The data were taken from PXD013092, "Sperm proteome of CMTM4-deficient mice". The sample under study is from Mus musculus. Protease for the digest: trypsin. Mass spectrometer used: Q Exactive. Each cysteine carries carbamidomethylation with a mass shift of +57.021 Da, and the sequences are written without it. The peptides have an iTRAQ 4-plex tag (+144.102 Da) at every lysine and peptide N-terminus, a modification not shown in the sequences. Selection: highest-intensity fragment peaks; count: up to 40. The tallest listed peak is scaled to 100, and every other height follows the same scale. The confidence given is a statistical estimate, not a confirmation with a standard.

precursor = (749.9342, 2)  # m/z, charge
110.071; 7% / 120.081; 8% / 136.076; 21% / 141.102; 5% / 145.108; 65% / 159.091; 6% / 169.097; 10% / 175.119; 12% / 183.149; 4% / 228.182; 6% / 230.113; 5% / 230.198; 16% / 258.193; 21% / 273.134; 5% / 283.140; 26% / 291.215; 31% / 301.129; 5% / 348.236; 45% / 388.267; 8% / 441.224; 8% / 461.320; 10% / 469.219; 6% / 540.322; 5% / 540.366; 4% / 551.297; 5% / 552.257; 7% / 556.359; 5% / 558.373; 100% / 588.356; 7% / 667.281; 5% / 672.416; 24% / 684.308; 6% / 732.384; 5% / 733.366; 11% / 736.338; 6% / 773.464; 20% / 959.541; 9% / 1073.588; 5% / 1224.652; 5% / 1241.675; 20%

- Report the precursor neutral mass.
  Taking the proton mass 1.00728 off the m/z and then multiplying by 2 gives 1497.854 Da.

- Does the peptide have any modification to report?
  Negative.

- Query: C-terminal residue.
  It is lysine (K).

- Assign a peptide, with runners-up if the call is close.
  IPANWTNPLGK, 99%

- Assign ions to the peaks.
  141.10: internal PA-CO, 145.11: whole tag, 159.09: immonium W, 169.10: internal PA, 230.20: a1, 258.19: b1, 273.13: internal NW-CO, 283.14: internal PAN, 291.22: y1, 301.13: internal NW, 348.24: y2, 461.32: y3, 469.22: internal PANW, 540.32: b4, 540.37: y4-H2O, 558.37: y4, 672.42: y5, 684.31: internal PANWTN, 773.46: y6, 959.54: y7, 1073.59: y8, 1224.65: y10-NH3, 1241.68: y10

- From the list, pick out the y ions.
  y1, y2, y3, y4, y5, y6, y7, y8 and y10.

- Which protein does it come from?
  Tripeptidyl-peptidase 2 (Tpp2, Q64514), residues 99 to 109 (other genes whose proteins hold it: 2).

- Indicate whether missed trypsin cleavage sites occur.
  Zero.